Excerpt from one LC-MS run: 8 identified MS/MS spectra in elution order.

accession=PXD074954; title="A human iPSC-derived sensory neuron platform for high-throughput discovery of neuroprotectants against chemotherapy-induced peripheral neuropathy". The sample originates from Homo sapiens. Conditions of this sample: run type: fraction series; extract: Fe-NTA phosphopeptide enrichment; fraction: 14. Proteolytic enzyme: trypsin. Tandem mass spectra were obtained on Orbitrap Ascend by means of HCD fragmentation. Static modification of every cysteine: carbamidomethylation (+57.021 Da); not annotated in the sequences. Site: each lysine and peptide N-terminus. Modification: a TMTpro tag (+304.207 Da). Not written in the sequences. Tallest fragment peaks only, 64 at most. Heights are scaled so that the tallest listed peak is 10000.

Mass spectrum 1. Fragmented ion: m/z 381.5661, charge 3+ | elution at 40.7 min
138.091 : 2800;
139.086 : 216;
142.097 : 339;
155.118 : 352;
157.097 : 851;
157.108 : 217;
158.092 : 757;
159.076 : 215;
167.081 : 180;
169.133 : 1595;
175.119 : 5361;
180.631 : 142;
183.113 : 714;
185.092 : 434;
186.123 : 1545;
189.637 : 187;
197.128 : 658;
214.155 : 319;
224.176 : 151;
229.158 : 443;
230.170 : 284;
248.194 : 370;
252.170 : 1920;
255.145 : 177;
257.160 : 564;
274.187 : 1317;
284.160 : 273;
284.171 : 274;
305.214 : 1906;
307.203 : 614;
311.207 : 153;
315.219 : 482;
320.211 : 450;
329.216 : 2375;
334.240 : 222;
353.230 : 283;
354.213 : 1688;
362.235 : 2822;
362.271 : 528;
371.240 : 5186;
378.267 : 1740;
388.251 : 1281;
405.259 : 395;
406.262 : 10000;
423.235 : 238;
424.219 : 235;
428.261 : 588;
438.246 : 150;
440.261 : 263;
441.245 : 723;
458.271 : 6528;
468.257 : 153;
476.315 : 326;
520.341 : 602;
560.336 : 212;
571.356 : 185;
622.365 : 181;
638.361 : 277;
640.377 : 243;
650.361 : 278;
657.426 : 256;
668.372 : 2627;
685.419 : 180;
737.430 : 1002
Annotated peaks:
| m/z | ion |
|---|---|
| 406.262 | b1 |
| 458.271 | y4 |
| 175.119 | y1 |
| 371.240 | y3 |
| 305.214 | tag ion |
| 378.267 | a1 |
| 354.213 | y3-NH3 |
| 169.133 | int(PV-CO) |
| 186.123 | y3²⁺ |
| 274.187 | y2 |
| 737.430 | y7 |
| 157.097 | int(SP-CO) |
| 158.092 | y1-NH3 |
| 441.245 | y4-NH3 |
| 183.113 | int(S[-18.0106]I) |
| 197.128 | int(PV) |
| 257.160 | y2-NH3 |
| 185.092 | int(SP) |
| 155.118 | int(S[-18.0106]I-CO) |
| 353.230 | y3-H2O |
| 284.160 | int(SPV) |
| 440.261 | y4-H2O |
| 657.426 | a4 |
| 640.377 | y6 |
| 157.108 | y1-H2O |
| 139.086 | int(PS[-18.0106]-CO) |
| 571.356 | y5 |
| 622.365 | y6-H2O |
| 167.081 | int(PS[-18.0106]) |
| 685.419 | b4 |
Putative peptide: TPS[-18.0106]ISPVR, probability 0.90
Calculated monoisotopic mass: 1141.6780 Da
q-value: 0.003
From protein: Catenin delta-2 (CTNND2, Q9UQB3)
Protein's organism: Homo sapiens

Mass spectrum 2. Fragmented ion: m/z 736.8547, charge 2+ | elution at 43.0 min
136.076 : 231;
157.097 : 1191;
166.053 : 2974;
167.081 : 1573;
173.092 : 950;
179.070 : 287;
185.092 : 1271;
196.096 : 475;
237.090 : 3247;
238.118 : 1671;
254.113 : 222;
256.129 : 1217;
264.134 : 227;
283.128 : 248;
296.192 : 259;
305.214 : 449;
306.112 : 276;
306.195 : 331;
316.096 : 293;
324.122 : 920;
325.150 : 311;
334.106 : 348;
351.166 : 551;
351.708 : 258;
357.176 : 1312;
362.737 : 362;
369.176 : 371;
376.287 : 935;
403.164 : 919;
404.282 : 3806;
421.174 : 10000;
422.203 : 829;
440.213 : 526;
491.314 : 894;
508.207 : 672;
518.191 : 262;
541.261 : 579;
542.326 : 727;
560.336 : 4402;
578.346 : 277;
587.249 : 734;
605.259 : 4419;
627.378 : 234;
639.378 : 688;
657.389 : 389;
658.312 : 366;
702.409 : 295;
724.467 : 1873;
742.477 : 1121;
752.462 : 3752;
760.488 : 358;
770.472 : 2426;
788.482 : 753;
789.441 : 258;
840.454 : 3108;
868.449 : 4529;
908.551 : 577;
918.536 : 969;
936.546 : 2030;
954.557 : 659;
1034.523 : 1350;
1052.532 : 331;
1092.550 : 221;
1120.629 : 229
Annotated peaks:
| m/z | ion |
|---|---|
| 421.174 | y4 |
| 868.449 | b5 |
| 605.259 | y6 |
| 560.336 | b3-H3PO4 |
| 404.282 | b1 |
| 237.090 | y2 |
| 840.454 | a5 |
| 166.053 | y1 |
| 770.472 | b5-H3PO4 |
| 238.118 | int(PSA-H2O) |
| 167.081 | int(PS-H2O) |
| 1034.523 | b7-H2O |
| 357.176 | y4-CH4SO |
| 185.092 | int(PS) |
| 256.129 | int(PSA) |
| 157.097 | int(PS-CO) |
| 173.092 | y2-CH4SO |
| 376.287 | a1 |
| 324.122 | y3 |
| 403.164 | y4-H2O |
| 491.314 | b2 |
| 587.249 | y6-H2O |
| 508.207 | y5 |
| 954.557 | b7-H3PO4 |
| 541.261 | y6-CH4SO |
| 440.213 | int(PSPSA) |
| 305.214 | tag ion |
| 657.389 | b4-H3PO4 |
| 369.176 | int(PSPS) |
| 658.312 | b3 |
| 1052.532 | b7 |
| 306.112 | y3-H2O |
Putative peptide: VSS[+79.9663]PLPSPSAM[+15.9949], probability 0.99
Calculated monoisotopic mass: 1471.6954 Da
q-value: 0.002
From protein: Transcriptional repressor p66-beta (GATAD2B, Q8WXI9)
Protein's organism: Homo sapiens

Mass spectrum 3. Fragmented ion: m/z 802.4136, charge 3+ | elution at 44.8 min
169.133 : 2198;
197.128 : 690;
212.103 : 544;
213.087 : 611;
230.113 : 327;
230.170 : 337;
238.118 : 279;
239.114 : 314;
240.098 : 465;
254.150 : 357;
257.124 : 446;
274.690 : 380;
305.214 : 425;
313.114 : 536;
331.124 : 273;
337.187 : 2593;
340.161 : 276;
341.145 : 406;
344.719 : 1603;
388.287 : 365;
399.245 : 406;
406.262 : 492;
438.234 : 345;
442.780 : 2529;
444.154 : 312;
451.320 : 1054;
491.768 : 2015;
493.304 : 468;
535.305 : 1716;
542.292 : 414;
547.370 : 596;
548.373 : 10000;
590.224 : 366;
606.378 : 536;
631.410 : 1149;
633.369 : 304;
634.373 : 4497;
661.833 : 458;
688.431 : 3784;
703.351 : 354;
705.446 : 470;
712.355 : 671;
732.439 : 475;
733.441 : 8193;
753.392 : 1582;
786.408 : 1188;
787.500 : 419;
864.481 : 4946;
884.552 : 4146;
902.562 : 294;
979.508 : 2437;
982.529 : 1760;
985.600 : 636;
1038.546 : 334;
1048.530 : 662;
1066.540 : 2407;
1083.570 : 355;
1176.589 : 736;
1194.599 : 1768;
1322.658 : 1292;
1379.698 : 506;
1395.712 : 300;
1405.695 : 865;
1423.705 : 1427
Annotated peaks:
| m/z | ion |
|---|---|
| 548.373 | y2 |
| 733.441 | b4 |
| 864.481 | b5 |
| 634.373 | b3 |
| 884.552 | y6-H3PO4 |
| 688.431 | y4-H3PO4 |
| 442.780 | y6-H3PO4²⁺ |
| 979.508 | b6 |
| 1066.540 | b7 |
| 169.133 | int(PV-CO) |
| 491.768 | y6²⁺ |
| 1194.599 | b8 |
| 982.529 | y6 |
| 535.305 | b2 |
| 344.719 | y4-H3PO4²⁺ |
| 1423.705 | b10 |
| 1322.658 | b9 |
| 786.408 | y4 |
| 631.410 | y3-H3PO4 |
| 451.320 | y1 |
| 1405.695 | b10-H2O |
| 1176.589 | b8-H2O |
| 197.128 | int(PV) |
| 712.355 | y3-NH3 |
| 1048.530 | b7-H2O |
| 985.600 | y7-H3PO4 |
| 212.103 | int(QT-H2O) |
| 313.114 | int(N[+0.9840]SQ-H2O) |
| 606.378 | a3 |
| 406.262 | b1 |
| 705.446 | a4 |
| 493.304 | y7-H3PO4²⁺ |
| 661.833 | y9-NH3²⁺ |
| 257.124 | int(QQ) |
| 305.214 | tag ion |
| 787.500 | y5-H3PO4 |
| 542.292 | y7²⁺ |
| 274.690 | y2²⁺ |
| 254.150 | int(PVG) |
| 1083.570 | y7 |
| 1038.546 | a7 |
| 230.113 | int(QT) |
| 1395.712 | a10 |
| 331.124 | int(N[+0.9840]SQ) |
Putative peptide: TEVVMN[+0.9840]SQQTPVGT[+79.9663]PK, probability 0.90
Calculated monoisotopic mass: 2404.2206 Da
From protein: Paralemmin-1 (PALM, O75781)
Protein's organism: Homo sapiens

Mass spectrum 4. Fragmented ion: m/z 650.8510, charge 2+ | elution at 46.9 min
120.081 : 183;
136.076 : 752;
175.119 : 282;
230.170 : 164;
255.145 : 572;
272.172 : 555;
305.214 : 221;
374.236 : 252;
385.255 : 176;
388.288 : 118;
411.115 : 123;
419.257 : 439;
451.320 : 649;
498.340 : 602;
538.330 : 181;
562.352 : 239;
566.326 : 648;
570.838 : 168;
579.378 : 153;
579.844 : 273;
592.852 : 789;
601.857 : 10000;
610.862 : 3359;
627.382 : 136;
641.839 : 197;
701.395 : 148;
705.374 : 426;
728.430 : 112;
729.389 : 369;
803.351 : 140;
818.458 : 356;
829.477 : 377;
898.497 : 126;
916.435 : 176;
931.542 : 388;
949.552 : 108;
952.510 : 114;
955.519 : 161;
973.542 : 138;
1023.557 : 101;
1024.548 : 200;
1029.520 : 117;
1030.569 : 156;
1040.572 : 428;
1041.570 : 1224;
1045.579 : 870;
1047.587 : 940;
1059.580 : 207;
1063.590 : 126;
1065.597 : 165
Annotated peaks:
| m/z | ion |
|---|---|
| 601.857 | precursor-H3PO4²⁺ |
| 498.340 | y4 |
| 255.145 | y2-NH3 |
| 272.172 | y2 |
| 705.374 | b4-H3PO4 |
| 931.542 | b6-H3PO4 |
| 829.477 | y7 |
| 818.458 | b5-H3PO4 |
| 175.119 | y1 |
| 305.214 | tag ion |
| 641.839 | precursor-H2O²⁺ |
| 385.255 | y3 |
| 916.435 | b5 |
| 803.351 | b4 |
| 627.382 | y5 |
| 1029.520 | b6 |
| 728.430 | y6 |
Putative peptide: S[+79.9663]TTELLPR, probability 0.90
Calculated monoisotopic mass: 1299.6760 Da
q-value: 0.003
From protein: Serine/threonine-protein kinase D2 (PRKD2, Q9BZL6)
Protein's organism: Homo sapiens

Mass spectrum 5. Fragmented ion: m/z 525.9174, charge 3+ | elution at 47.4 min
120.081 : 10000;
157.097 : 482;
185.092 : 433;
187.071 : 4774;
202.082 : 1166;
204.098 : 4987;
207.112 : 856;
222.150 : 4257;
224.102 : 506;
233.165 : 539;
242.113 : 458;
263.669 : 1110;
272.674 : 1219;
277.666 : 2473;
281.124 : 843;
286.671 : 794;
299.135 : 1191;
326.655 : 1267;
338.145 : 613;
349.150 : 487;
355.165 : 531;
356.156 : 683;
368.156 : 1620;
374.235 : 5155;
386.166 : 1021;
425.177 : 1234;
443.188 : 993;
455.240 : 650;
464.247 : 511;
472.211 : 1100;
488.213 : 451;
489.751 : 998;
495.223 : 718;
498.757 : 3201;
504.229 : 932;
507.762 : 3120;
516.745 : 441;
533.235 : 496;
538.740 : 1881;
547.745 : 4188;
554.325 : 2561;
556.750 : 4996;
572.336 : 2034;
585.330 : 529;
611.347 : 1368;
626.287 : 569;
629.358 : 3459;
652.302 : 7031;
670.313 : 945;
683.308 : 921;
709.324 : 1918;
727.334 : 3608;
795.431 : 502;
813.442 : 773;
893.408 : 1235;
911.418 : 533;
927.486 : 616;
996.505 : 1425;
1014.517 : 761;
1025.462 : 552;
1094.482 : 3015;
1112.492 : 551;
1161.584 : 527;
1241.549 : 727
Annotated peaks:
| m/z | ion |
|---|---|
| 120.081 | Imm-F |
| 652.302 | b3-H2O |
| 204.098 | y2 |
| 187.071 | y2-NH3 |
| 727.334 | b4 |
| 629.358 | b4-H3PO4 |
| 1094.482 | b8-H2O |
| 572.336 | b3-H3PO4 |
| 709.324 | b4-H2O |
| 893.408 | b6-H2O |
| 299.135 | int(PSN) |
| 202.082 | int(SN) |
| 472.211 | b1 |
| 386.166 | int(PSNS) |
| 670.313 | b3 |
| 281.124 | int(PSN-H2O) |
| 813.442 | b6-H3PO4 |
| 1014.517 | b8-H3PO4 |
| 1241.549 | b9-H2O |
| 356.156 | int(GPSN) |
| 927.486 | b7-H3PO4 |
| 1025.462 | b7 |
| 1112.492 | b8 |
| 911.418 | b6 |
| 1161.584 | b9-H3PO4 |
| 464.247 | y4 |
| 224.102 | int(GPS-H2O) |
| 533.235 | int(PSNSF) |
| 349.150 | int(NSF) |
| 157.097 | int(PS-CO) |
| 242.113 | int(GPS) |
| 185.092 | int(PS) |
Putative peptide: S[+79.9663]PTGPSNSFLAN, probability 0.99
Calculated monoisotopic mass: 1574.7302 Da
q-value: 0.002
From protein: Splicing factor 45 (RBM17, Q96I25)
Protein's organism: Homo sapiens

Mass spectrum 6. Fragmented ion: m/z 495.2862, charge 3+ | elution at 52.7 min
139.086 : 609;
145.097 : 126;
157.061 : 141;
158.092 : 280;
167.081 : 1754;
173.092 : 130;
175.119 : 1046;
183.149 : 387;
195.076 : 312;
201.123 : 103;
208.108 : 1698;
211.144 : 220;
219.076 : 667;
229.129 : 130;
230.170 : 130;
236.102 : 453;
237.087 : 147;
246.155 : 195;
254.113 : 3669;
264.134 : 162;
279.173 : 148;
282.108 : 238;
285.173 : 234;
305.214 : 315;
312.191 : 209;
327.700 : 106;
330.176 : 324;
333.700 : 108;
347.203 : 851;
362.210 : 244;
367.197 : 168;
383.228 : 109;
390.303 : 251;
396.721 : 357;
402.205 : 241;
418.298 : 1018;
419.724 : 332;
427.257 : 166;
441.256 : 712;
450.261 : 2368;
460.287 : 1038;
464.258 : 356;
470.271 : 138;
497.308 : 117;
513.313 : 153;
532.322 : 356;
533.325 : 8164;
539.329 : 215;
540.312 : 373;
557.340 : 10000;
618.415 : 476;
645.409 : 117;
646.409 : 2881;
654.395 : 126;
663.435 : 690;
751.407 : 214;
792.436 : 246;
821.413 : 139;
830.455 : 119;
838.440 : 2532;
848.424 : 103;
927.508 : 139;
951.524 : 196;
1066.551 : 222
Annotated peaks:
| m/z | ion |
|---|---|
| 557.340 | y5 |
| 533.325 | b2 |
| 646.409 | b3 |
| 838.440 | y8 |
| 167.081 | int(S[-18.0106]P) |
| 175.119 | y1 |
| 460.287 | y4 |
| 418.298 | b1 |
| 347.203 | y3 |
| 139.086 | int(S[-18.0106]P-CO) |
| 618.415 | a3 |
| 183.149 | int(PI-CO) |
| 540.312 | y5-NH3 |
| 419.724 | y8²⁺ |
| 330.176 | y3-NH3 |
| 305.214 | tag ion |
| 158.092 | y1-NH3 |
| 390.303 | a1 |
| 362.210 | y7²⁺ |
| 282.108 | int(DS[-18.0106]P) |
| 1066.551 | y10 |
| 211.144 | int(PI) |
| 539.329 | y5-H2O |
| 312.191 | int(PIT) |
| 951.524 | y9 |
| 246.155 | y2 |
| 264.134 | int(S[-18.0106]PP) |
| 279.173 | y5²⁺ |
| 821.413 | y8-NH3 |
| 927.508 | b6 |
| 229.129 | y2-NH3 |
| 173.092 | int(TA) |
| 654.395 | y6 |
| 145.097 | int(TA-CO) |
| 830.455 | b5 |
| 383.228 | int(PITA) |
| 327.700 | y6²⁺ |
Putative peptide: LDIDS[-18.0106]PPITAR, probability 0.90
Calculated monoisotopic mass: 1482.8367 Da
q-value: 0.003
From protein: Pyruvate kinase PKM (PKM, P14618)
Protein's organism: Homo sapiens

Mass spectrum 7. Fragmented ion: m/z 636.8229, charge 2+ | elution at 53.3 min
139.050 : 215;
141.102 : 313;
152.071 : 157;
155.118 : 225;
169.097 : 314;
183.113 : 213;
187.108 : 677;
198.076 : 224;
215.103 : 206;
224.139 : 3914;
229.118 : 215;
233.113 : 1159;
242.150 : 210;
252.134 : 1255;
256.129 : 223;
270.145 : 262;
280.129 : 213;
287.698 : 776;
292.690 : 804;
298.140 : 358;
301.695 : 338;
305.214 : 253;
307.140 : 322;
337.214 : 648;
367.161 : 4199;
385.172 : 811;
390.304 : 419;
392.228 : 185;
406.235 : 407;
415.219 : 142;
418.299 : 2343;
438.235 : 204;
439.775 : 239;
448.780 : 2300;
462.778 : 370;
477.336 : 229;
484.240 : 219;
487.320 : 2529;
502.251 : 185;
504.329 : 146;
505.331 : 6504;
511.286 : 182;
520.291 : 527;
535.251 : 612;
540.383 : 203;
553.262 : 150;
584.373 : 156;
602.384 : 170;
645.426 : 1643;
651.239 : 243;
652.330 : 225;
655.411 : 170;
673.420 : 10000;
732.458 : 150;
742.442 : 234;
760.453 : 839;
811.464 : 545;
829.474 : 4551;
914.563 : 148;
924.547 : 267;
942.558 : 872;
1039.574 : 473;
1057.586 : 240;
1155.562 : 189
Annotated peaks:
| m/z | ion |
|---|---|
| 673.420 | b4 |
| 505.331 | b2 |
| 829.474 | b6-H3PO4 |
| 487.320 | b2-H2O |
| 418.299 | b1 |
| 645.426 | a4 |
| 233.113 | y2 |
| 942.558 | b7-H3PO4 |
| 760.453 | b5 |
| 390.304 | a1 |
| 169.097 | int(PA) |
| 141.102 | int(PA-CO) |
| 305.214 | tag ion |
| 651.239 | int(PASS[+79.9663]LD) |
| 1057.586 | b8-H3PO4 |
| 742.442 | b5-H2O |
| 477.336 | a2 |
| 256.129 | int(SPA) |
| 229.118 | int(LD) |
| 215.103 | y2-H2O |
| 1155.562 | b8 |
| 502.251 | y5-H3PO4 |
| 602.384 | b3 |
| 655.411 | b4-H2O |
| 584.373 | b3-H2O |
| 732.458 | a5 |
| 415.219 | y4-H3PO4 |
Putative peptide: LSPASS[+79.9663]LDV, probability 0.99
Calculated monoisotopic mass: 1271.6335 Da
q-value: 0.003
From protein: Echinoderm microtubule-associated protein-like 3 (EML3, Q32P44)
Protein's organism: Homo sapiens

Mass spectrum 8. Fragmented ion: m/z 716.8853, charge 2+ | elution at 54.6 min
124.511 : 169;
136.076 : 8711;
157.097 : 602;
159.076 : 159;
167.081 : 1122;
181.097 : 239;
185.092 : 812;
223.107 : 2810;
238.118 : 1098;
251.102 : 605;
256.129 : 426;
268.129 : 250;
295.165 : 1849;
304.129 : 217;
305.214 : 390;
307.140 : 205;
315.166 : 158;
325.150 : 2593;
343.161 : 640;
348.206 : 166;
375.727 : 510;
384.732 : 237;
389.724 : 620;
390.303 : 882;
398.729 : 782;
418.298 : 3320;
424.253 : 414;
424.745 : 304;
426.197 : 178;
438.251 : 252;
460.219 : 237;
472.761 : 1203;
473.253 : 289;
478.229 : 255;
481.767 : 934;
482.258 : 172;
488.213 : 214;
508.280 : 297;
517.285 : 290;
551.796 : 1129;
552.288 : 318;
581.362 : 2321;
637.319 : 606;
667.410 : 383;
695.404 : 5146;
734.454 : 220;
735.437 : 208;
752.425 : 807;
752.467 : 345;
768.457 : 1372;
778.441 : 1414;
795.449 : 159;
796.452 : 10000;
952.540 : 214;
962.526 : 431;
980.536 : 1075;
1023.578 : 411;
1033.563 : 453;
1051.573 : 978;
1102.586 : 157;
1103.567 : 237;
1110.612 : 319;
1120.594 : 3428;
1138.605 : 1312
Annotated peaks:
| m/z | ion |
|---|---|
| 796.452 | b4 |
| 136.076 | Imm-Y |
| 695.404 | b3 |
| 1120.594 | b8-H2O |
| 418.298 | b1 |
| 223.107 | int(SY-CO) |
| 581.362 | b2 |
| 295.165 | y2 |
| 778.441 | b4-H2O |
| 768.457 | a4 |
| 1138.605 | b8 |
| 167.081 | int(PS-H2O) |
| 238.118 | int(PSA-H2O) |
| 980.536 | b6 |
| 1051.573 | b7 |
| 390.303 | a1 |
| 185.092 | int(PS) |
| 343.161 | int(PSAS) |
| 637.319 | y6 |
| 251.102 | int(SY) |
| 157.097 | int(PS-CO) |
| 1033.563 | b7-H2O |
| 962.526 | b6-H2O |
| 256.129 | int(PSA) |
| 1023.578 | a7 |
| 305.214 | tag ion |
| 667.410 | a3 |
| 1110.612 | a8 |
| 952.540 | a6 |
| 159.076 | int(SA) |
Putative peptide: IYNTPSASYL, probability 0.99
Calculated monoisotopic mass: 1431.7570 Da
From protein: Neural cell adhesion molecule 1 (NCAM1, P13591)
Protein's organism: Homo sapiens